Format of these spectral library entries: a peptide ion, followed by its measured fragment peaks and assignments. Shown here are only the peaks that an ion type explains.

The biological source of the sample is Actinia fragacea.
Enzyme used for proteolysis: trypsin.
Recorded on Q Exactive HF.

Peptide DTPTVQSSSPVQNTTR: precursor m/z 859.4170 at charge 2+
(171.112 7) int. TP-CO
(175.119 6) y1
(181.096 19) int. TP-H2O
(189.086 7) a2
(199.107 22) int. TP
(217.082 5) b2
(280.164 24) int. PTV-H2O
(296.124 6) b3-H2O
(298.174 8) int. PTV
(397.170 28) b4-H2O
(415.181 10) b4
(426.233 17) int. PTVQ
(491.254 10) y4
(496.237 28) b5-H2O
(513.263 5) int. PTVQS
(619.311 12) y5
(742.870 13) y14-NH3++
(751.380 42) y14++
(815.433 50) y7
(902.462 31) y8
(989.497 38) y9
(1076.530 84) y10
(1186.569 9) y11-H2O
(1187.568 18) y11-NH3
(1204.588 100) y11
(1303.653 20) y12
(1404.698 7) y13
(1501.746 6) y14
Certainty: probable, 90%

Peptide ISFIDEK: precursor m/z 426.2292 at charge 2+
(102.055 8) E immonium
(120.081 44) F immonium
(129.102 46) y1-H2O
(130.086 16) y1-NH3
(147.112 27) y1
(173.128 49) a2
(201.122 33) b2
(207.112 18) int. SF-CO
(229.118 8) int. ID
(235.107 24) int. SF
(258.144 34) y2-H2O
(276.154 45) y2
(373.170 10) y3-H2O
(376.185 12) int. FID
(391.180 41) y3
(463.215 12) int. SFID
(504.264 21) y4
(651.334 50) y5
(738.362 100) y6
Certainty: secure, 99%

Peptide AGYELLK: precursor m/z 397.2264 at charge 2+
(101.071 8) a2
(102.055 28) E immonium
(129.102 43) y1-H2O
(130.086 60) y1-NH3
(136.075 32) Y immonium
(147.112 100) y1
(199.180 11) int. LL-CO
(215.139 4) int. EL-CO
(227.175 5) int. LL
(242.185 5) y2-H2O
(243.133 11) int. EL
(260.196 45) y2
(264.134 7) a3
(274.118 13) b3-H2O
(275.102 24) int. YE-H2O
(293.112 5) int. YE
(373.280 24) y3
(388.220 44) precursor-H2O++
(403.160 36) b4-H2O
(406.196 5) int. YEL
(421.170 4) b4
(484.311 21) y4-H2O
(502.322 26) y4
(516.244 56) b5-H2O
(629.327 9) b6-H2O
(665.386 9) y5
Certainty: secure, 99%

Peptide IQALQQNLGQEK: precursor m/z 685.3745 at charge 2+
(101.071 23) Q immonium
(129.102 23) y1-H2O
(147.112 21) y1
(214.154 11) a2
(225.123 20) b2-NH3
(242.149 92) b2
(313.185 83) b3
(461.234 30) y4
(574.315 15) y5
(619.826 20) y11-H2O++
(688.358 26) y6
(799.390 14) y7-NH3
(816.418 27) y7
(927.449 22) y8-NH3
(944.475 35) y8
(1057.558 31) y9
(1111.573 9) y10-NH3
(1128.596 100) y10
(1239.617 9) y11-NH3
Certainty: secure, 99%

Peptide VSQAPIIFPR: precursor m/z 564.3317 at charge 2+
(101.071 34) Q immonium
(120.081 12) F immonium
(159.113 7) a2
(175.119 14) y1
(183.149 10) int. PI-CO
(200.102 7) int. QA
(211.143 8) int. PI
(216.097 12) int. SQ
(255.145 5) y2-NH3
(272.171 8) y2
(287.134 7) int. SQA
(297.155 16) b3-H2O
(315.166 10) b3
(371.733 10) y6++
(386.203 6) b4
(419.238 10) y3
(532.322 12) y4
(645.406 6) y5
(742.458 100) y6
(813.496 29) y7
(941.553 7) y8
(1028.588 8) y9
Certainty: secure, 99%

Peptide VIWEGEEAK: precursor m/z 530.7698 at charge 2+
(129.102 48) y1-H2O
(130.086 11) y1-NH3
(147.112 35) y1
(159.091 38) W immonium
(185.164 100) a2
(213.159 22) b2
(218.149 16) y2
(316.131 8) int. WE
(347.192 13) y3
(416.179 14) y7-NH3++
(533.255 38) y5
(644.288 10) y6-H2O
(662.297 35) y6
(848.376 95) y7
(961.459 9) y8
Certainty: secure, 99%